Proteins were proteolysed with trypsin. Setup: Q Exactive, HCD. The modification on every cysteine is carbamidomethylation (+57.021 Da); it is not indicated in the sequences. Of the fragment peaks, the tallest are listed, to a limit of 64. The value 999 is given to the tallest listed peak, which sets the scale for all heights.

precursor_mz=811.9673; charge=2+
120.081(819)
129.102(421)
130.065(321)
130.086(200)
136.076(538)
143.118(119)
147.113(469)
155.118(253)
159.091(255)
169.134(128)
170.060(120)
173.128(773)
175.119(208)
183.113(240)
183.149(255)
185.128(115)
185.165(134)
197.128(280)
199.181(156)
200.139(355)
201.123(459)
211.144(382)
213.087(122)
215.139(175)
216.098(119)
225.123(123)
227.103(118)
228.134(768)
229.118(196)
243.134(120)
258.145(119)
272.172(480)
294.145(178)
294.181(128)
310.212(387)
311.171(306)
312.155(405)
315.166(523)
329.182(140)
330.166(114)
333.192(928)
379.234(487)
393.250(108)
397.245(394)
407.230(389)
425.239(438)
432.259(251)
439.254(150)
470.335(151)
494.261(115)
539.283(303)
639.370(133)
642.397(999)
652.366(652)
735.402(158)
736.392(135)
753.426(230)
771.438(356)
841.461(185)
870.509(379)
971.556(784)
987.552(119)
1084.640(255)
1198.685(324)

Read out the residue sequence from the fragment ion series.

Neutral precursor mass: 1621.920 Da, from m/z 811.9673 at charge 2+.

y series (read from the C-terminus; start 19.018, water plus a proton):
y1 147.113: +128.095 = K
y2 333.192: +186.079 = W
y3 432.259: +99.067 = V
y5 642.397: +210.138 = a mass that would fit L/I + P
y6 771.438: +129.041 = E
y7 870.509: +99.071 = V
y8 971.556: +101.047 = T
y9 1084.640: +113.084 = L/I
y10 1198.685: +114.045 = N
From the end of the y ladder to the whole peptide (MH+): 424.24 = an unassigned stretch

b ions: N-terminus first, starting mass one proton (1.007):
b ion 225.123: +224.116 = an unassigned stretch
b ion 312.155: +87.032 = S
b ion 425.239: +113.084 = L/I
b ion 539.283: +114.044 = N
b ion 652.366: +113.083 = L/I

Partial sequence: {224.116}SLNLTVE{210.138}VWK. I and L are not distinguished.

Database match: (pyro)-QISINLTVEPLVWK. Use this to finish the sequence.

224.116 Da is (pyro)-QI, whose residues add up to 224.116.
210.138 Da is PL, whose residues add up to 210.137.
The whole peptide comes to 1621.908 Da, against 1621.920 measured.

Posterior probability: 0.99
Ion assignments:
* 129.102 = y1-H2O
* 130.086 = y1-NH3
* 147.113 = y1
* 159.091 = W immonium
* 173.128 = IS-CO internal
* 183.113 = IS-H2O internal
* 183.149 = PL-CO internal
* 197.128 = a2
* 200.139 = IN-CO internal
* 201.123 = IS internal
* 211.144 = PL internal
* 215.139 = LT internal
* 225.123 = b2
* 227.103 = EP internal
* 228.134 = IN internal
* 229.118 = VE internal
* 294.145 = b3-H2O
* 310.212 = PLV internal
* 311.171 = NLT-H2O internal
* 312.155 = b3
* 315.166 = SIN internal
* 329.182 = NLT internal
* 330.166 = TVE internal
* 333.192 = y2
* 397.245 = a4
* 407.230 = b4-H2O
* 425.239 = b4
* 432.259 = y3
* 439.254 = VEPL internal
* 539.283 = b5
* 642.397 = y5
* 652.366 = b6
* 735.402 = b7-H2O
* 736.392 = b7-NH3
* 771.438 = y6
* 870.509 = y7
* 971.556 = y8
* 1084.640 = y9
* 1198.685 = y10